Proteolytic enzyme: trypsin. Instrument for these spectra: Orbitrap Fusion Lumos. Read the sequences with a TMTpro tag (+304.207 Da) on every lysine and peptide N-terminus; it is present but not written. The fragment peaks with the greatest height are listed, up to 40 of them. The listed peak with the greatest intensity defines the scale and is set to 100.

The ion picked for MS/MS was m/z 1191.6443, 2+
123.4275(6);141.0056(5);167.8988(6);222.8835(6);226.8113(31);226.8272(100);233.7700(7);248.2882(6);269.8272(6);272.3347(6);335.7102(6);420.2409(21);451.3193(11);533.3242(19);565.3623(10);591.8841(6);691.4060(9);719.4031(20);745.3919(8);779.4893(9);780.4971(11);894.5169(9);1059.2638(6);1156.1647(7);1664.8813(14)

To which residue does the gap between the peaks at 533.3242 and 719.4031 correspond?
That is a gap of 186.0789, so it matches tryptophan (W) (residue mass 186.0793).

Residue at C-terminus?
Lysine, i.e. K.

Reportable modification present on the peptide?
No modifications to list.

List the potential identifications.
  DIWPSSQEIQDTINK (confident, 99%)

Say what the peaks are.
b1 (420.24); b3 (719.40); b2 (533.32); y1 (451.32); y2 (565.36); a3 (691.41); y4 (779.49); y5 (894.52)